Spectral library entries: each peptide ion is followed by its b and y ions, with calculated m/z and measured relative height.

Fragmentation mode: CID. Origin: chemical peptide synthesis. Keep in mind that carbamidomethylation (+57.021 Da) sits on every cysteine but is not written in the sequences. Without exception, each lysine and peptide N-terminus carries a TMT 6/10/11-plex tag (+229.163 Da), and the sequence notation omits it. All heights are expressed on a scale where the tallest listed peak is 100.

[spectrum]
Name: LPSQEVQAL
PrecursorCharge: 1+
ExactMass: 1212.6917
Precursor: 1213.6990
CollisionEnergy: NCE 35
           #          m/z         Int.          Ion
           1     1011.567          100           b7
           2     1082.604           97           b8
           3      784.440           68           b5
           4      883.509           61           b6
           5      871.452           46           y8
           6      655.398           12           b4
           7      343.254            4           b1
           8      527.339            4           b3
           9      687.367            1           y6

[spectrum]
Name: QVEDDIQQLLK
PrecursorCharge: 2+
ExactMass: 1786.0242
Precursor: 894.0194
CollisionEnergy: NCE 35
           #          m/z         Int.          Ion
           1      816.394          100           b5
           2      701.367           66           b4
           3      971.645           63           y6
           4     1086.672           55           y7
           5      376.276           37           y1
           6     1411.763           28          b10
           7     1429.810           27          y10
           8      489.360           26           y2
           9     1298.679           25           b9
          10      358.229           24           b1
          11     1185.595           23           b8
          12      586.340           21           b3
          13     1330.742           21           y9
          14      602.444           20           y3
          15      929.478           20           b6
          16     1057.536           20           b7
          17     1201.699           20           y8
          18      858.561           18           y5
          19      730.502           17           y4
          20      457.297           15           b2
          21      429.784            5         y5++
          22      601.353            1         y8++

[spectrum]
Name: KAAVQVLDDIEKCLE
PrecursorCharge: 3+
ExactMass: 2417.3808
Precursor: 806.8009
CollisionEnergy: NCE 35
           #          m/z         Int.          Ion
           1      699.922          100         b9++
           2      478.818           69         b5++
           3      528.352           58         b6++
           4      642.408           55         b8++
           5      584.895           34         b7++
           6      907.476           32           y5
           7      999.614           32        b12++
           8      756.464           23        b10++
           9     1250.614           21           y8
          10      778.433           20           y4
          11      820.985           18        b11++
          12     1135.587           18           y7
          13     1020.560           16           y6
          14      414.789           15         b4++
          15      365.255           14         b3++
          16     1363.698           12           y9
          17      956.629            9           b5
          18      828.571            8           b4
          19     1136.171            7        b14++
          20     1055.698            6           b6
          21      729.502            5           b3
          22      329.736            4         b2++
          23     1079.629            4        b13++
          24     1462.766            4          y10
          25      587.428            3           b1
          26     1168.782            3           b7
          27      421.175            2           y3
          28      658.465            2           b2
          29     1283.809            2           b8
          30     1398.836            2           b9
          31      294.218            1         b1++
          32      682.352            1         y9++
          33     1590.825            1          y11

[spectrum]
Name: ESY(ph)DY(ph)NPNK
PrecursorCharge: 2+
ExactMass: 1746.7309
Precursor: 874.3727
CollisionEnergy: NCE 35
           #          m/z         Int.          Ion
           1      587.371          100           y3
           2      804.301           83           b4
           3     1161.374           75           b6
           4      944.444           67           y5
           5      376.276           31           y1
           6      359.213           30           b1
           7     1372.470           27           b8
           8      701.414           23           y4
           9     1389.533           18           y8
          10     1047.331           15           b5
          11      446.245           11           b2
          12     1059.471           11           y6
          13     1302.501            8           y7
          14      490.319            7           y2
          15      689.274            6           b3
          16     1258.427            5           b7
          17      651.754            3         y7++
          18      530.239            1         y6++
          19      695.270            1         y8++

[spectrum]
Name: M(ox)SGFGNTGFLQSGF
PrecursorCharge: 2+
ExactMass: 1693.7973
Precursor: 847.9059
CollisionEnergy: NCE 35
           #          m/z         Int.          Ion
           1     1144.529          100           b9
           2     1257.614           85          b10
           3      668.328           47           b4
           4     1385.672           40          b11
           5      940.440           34           b7
           6      551.282           32           y5
           7      438.198           26           y4
           8      997.461           26           b8
           9      755.372           24           y7
          10     1027.484           23          y10
          11      725.349           16           b5
          12      310.140           10           y3
          13      377.206            8           b1
          14      698.351            8           y6
          15      856.420            8           y8
          16      521.259            6           b3
          17      970.463            6           y9
          18      464.238            5           b2
          19     1318.606            5          y13
          20     1174.553            3          y11
          21     1231.574            3          y12

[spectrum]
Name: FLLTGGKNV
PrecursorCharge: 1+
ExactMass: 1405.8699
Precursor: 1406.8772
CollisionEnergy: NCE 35
           #          m/z         Int.          Ion
           1     1289.798          100           b8
           2     1175.755           89           b7
           3     1030.646           40           y8
           4      804.478           33           y6
           5      917.562           31           y7
           6      703.430           25           y5
           7      603.407           17           b3
           8      704.454           16           b4
           9      490.323           10           b2
          10      646.409           10           y4
          11      818.497           10           b6
          12      761.476            7           b5
          13      589.387            5           y3

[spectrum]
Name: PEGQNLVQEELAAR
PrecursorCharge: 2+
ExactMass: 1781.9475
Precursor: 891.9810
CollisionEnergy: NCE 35
           #          m/z         Int.          Ion
           1      967.541          100           b7
           2     1327.696           92          y12
           3      868.473           68           b6
           4      755.389           58           b5
           5      456.266           55           b2
           6     1353.685           45          b10
           7     1095.600           40           b8
           8     1224.642           38           b9
           9      559.320           36           y5
          10     1142.616           35          y10
          11      430.277           34           y4
          12      915.489           32           y8
          13      816.421           31           y7
          14     1608.843           30          b13
          15      641.346           27           b4
          16     1028.573           26           y9
          17     1537.806           16          b12
          18     1466.769           15          b11
          19      688.362           14           y6
          20      513.287           12           b3
          21     1270.675           11          y11
          22     1456.739           10          y13
          23      514.790            4         y9++
          24      317.193            3           y3
          25      728.873            2        y13++
          26      327.223            1           b1
          27      571.812            1        y10++

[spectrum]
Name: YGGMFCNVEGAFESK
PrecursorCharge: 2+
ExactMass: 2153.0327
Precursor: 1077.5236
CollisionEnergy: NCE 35
           #          m/z         Int.          Ion
           1      867.477          100           y6
           2     1287.570           72           b9
           3      996.520           63           y7
           4     1059.459           55           b7
           5      463.308           48           y2
           6     1158.527           43           b8
           7      739.419           42           y4
           8     1691.740           35          b13
           9     1369.662           32          y10
          10      785.385           30           b5
          11     1415.629           30          b11
          12      638.317           28           b4
          13     1209.631           25           y9
          14      376.276           23           y1
          15     1516.730           23          y11
          16     1761.814           23          y14
          17      945.416           20           b6
          18     1095.588           20           y8
          19      507.276           18           b3
          20      592.350           18           y3
          21     1562.697           18          b12
          22     1344.591           17          b10
          23      393.234           15           b1
          24      810.456           13           y5
          25     1778.772           13          b14
          26     1704.792           12          y13
          27      450.255           10           b2
          28      758.869            8        y11++
          29     1647.771            5          y12